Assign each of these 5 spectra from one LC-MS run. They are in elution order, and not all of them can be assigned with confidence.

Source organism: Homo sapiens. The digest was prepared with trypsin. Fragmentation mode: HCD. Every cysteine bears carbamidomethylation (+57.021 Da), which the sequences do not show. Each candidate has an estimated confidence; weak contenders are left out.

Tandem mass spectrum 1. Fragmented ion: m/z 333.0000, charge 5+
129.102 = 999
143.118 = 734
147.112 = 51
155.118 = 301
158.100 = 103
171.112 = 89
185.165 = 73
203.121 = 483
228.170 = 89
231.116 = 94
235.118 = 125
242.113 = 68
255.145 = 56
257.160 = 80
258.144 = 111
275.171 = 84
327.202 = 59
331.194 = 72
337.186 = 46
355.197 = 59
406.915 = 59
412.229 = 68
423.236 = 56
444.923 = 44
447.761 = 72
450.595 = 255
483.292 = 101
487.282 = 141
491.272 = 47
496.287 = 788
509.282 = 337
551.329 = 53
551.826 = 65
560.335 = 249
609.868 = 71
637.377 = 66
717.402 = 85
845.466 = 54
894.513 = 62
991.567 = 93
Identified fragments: 147.112 [y1 +K], 275.171 [y2 +Q], 412.229 [y3 +H], 509.282 [y4 +P], 255.145 [y4++], 637.377 [y5 +K], 894.513 [y8 +GSI], 447.761 [y8++], 991.567 [y9 +P], 496.287 [y9++], 331.194 [y9+++], 560.335 [y10++ +K], 609.868 [y11++ +V], 406.915 [y11+++], 450.595 [y12+++ +M], 129.102 [y1-H2O], 257.160 [y2-H2O], 258.144 [y2-NH3], 491.272 [y4-H2O], 487.282 [y9-H2O++], 551.329 [y10-H2O++], 551.826 [y10-NH3++], 203.121 [internal VM-CO], 228.170 [internal VK], 231.116 [internal VM], 235.118 [internal PH], 242.113 [internal PGS], 355.197 [internal PGSI], 483.292 [internal PGSIK]
Proposed peptide: [Acetyl]-GLVMVKPGSIKPHQK
Match confidence: very likely
Close rivals: none

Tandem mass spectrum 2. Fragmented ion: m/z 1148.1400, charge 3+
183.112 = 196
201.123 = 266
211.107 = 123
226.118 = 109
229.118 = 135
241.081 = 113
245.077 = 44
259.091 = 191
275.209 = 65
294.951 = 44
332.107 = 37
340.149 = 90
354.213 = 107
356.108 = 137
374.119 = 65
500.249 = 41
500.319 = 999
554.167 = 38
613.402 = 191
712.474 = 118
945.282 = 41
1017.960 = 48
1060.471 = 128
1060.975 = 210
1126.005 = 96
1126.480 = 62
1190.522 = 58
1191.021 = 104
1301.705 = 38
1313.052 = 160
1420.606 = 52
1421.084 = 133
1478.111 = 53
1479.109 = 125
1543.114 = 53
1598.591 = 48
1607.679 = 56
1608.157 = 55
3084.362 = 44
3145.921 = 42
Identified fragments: 275.209 [y2 +KK], 500.319 [y4 +PQ], 613.402 [y5 +I], 712.474 [y6 +V], 1060.471 [y19++], 1126.005 [y20++ +M], 1190.522 [y21++ +E], 1420.606 [y25++], 1478.111 [y26++ +D], 229.118 [b2 +EV], 211.107 [b2-H2O], 340.149 [b3-H2O], 201.123 [a2], 226.118 [internal PQ], 241.081 [internal EE-H2O], 245.077 [internal ED], 259.091 [internal EE], 332.107 [internal EDS], 354.213 [internal PQK], 356.108 [internal EED-H2O], 374.119 [internal EED], 1060.975 [y19++ M+1], 1191.021 [y21++ M+1]
Proposed peptide: EVEEDSEDEEMSEDEEDDSSGEEVVIPQKK selected as M+1
Match confidence: very likely
Close rivals: none

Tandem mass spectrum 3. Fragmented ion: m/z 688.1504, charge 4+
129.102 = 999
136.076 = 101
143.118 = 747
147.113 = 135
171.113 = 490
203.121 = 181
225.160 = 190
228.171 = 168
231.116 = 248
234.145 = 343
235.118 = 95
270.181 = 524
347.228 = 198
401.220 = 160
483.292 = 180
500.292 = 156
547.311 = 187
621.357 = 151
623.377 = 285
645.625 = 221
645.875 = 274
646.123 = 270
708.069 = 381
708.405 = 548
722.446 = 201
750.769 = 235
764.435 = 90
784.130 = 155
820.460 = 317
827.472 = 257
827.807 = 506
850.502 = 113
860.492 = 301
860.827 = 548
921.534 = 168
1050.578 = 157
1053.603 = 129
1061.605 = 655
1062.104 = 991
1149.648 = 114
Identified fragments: 147.113 [y1 +K], 234.145 [y2 +S], 347.228 [y3 +L], 623.377 [y5 +YI], 722.446 [y6 +V], 850.502 [y7 +Q], 921.534 [y8 +A], 1050.578 [y9 +E], 1149.648 [y10 +V], 820.460 [y14++], 547.311 [y14+++], 1061.605 [y19++], 708.069 [y19+++], 750.769 [y20+++ +K], 827.472 [y22+++ +MV], 860.492 [y23+++ +V], 645.625 [y23++++], 171.113 [b2 +GL], 270.181 [b3 +V], 401.220 [b4 +M], 500.292 [b5 +V], 129.102 [y1-H2O], 708.405 [b7-NH3], 143.118 [a2], 203.121 [internal VM-CO], 228.171 [internal VK], 231.116 [internal VM], 235.118 [internal PH], 483.292 [internal PGSIK], 136.076 [imm. Y], 645.875 [y23++++ M+1], 646.123 [y23++++ M+2], 827.807 [y22+++ M+1], 860.827 [y23+++ M+1], 1062.104 [y19++ M+1]
Proposed peptide: GLVMVKPGSIKPHQKVEAQVYILSK
Match confidence: near certain
Close rivals: none

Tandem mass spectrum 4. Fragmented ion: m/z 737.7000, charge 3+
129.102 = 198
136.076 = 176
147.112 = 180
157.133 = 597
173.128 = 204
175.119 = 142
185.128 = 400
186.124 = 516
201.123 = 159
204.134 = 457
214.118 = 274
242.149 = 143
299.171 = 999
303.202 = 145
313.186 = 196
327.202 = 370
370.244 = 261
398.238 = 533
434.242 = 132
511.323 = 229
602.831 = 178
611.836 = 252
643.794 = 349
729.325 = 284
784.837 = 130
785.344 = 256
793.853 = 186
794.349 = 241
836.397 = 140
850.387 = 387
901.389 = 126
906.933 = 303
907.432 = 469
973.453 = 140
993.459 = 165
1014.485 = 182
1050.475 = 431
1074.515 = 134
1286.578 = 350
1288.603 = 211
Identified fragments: 147.112 [y1 +K], 204.134 [y2 +G], 303.202 [y3 +V], 434.242 [y4 +M], 836.397 [y7 +SWE], 973.453 [y8 +H], 1286.578 [y11 +PDT], 643.794 [y11++], 729.325 [y13++ +GN], 793.853 [y14++ +E], 850.387 [y15++ +L], 906.933 [y16++ +L], 185.128 [b2 +AI], 299.171 [b3 +N], 398.238 [b4 +V], 511.323 [b5 +L], 129.102 [y1-H2O], 186.124 [y2-H2O], 784.837 [y14-H2O++], 157.133 [a2], 370.244 [a4], 214.118 [internal NV], 327.202 [internal INV], 785.344 [y14-H2O++ M+1], 794.349 [y14++ M+1], 907.432 [y16++ M+1]
Proposed peptide: AINVLLEGNPDTHSWEMVGK selected as M+1
Match confidence: very likely
Close rivals: none

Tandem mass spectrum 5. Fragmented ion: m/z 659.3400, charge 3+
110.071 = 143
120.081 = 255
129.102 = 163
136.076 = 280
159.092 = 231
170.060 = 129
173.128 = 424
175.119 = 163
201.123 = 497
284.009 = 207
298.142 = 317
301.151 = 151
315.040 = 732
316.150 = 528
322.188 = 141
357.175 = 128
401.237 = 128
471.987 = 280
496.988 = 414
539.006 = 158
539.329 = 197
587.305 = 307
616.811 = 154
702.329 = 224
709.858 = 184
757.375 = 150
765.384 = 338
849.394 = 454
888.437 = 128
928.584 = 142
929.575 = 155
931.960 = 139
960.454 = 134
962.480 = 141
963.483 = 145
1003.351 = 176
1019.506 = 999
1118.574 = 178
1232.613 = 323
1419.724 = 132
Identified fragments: 175.119 [y1 +R], 322.188 [y2 +F], 587.305 [y4 +QH], 702.329 [y5 +D], 849.394 [y6 +F], 962.480 [y7 +L], 1019.506 [y8 +G], 1118.574 [y9 +V], 1232.613 [y10 +N], 616.811 [y10++], 709.858 [y12++ +SV], 201.123 [b2 +LS], 316.150 [b3 +D], 765.384 [y13-NH3++], 298.142 [b3-H2O], 173.128 [a2], 301.151 [internal SVN], 357.175 [internal DLQ], 110.071 [imm. H], 120.081 [imm. F], 963.483 [y7 M+1]
Proposed peptide: LSDLQSVNVGLFDQHFR selected as M+1
Match confidence: likely
Close rivals: LSDLQ[Deamidated]SVNVGLFDQHFR (long shot)
Deamidation and a 13C precursor both add about 1 Da.